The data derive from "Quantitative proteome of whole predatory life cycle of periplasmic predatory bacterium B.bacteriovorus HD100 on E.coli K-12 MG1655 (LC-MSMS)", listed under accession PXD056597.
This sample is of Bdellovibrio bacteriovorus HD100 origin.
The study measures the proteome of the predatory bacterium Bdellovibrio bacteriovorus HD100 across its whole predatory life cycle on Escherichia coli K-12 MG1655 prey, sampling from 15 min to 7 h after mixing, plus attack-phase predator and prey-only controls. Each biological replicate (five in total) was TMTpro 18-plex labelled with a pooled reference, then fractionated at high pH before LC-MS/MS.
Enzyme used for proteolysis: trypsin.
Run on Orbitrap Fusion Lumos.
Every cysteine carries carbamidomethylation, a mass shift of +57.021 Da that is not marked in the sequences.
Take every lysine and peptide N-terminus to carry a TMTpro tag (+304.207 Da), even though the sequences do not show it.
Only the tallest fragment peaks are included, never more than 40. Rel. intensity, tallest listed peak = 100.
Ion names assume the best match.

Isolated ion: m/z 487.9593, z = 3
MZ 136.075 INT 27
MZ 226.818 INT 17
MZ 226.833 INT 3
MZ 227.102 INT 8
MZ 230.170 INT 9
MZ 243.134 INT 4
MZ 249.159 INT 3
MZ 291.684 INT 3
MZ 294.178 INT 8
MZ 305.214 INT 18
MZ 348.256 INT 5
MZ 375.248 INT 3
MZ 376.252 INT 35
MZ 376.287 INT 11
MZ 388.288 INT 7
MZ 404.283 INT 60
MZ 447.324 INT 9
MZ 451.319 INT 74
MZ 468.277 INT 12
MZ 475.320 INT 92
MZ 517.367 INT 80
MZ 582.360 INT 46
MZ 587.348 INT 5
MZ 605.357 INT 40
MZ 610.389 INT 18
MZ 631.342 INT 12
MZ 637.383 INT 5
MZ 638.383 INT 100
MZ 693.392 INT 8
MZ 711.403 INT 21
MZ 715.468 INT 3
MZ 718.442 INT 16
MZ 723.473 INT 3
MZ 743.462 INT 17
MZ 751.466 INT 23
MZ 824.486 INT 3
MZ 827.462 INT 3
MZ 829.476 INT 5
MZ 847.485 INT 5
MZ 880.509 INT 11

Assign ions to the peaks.
y1 451.319 | y2 582.360 | y2^2+ 291.684 | y3 711.403 | y4 824.486 | b1 376.252 | b2 475.320 | b3 638.383 | b4 751.466 | b5 880.509 | y3-18 693.392 | a1 348.256 | a2 447.324 | a3 610.389 | a4 723.473 | int. LE 243.134 | Imm-Y 136.075 | cleaved tag 305.214

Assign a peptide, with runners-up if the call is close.
AVYLEMK
Match confidence: 99%
Other contenders: none in contention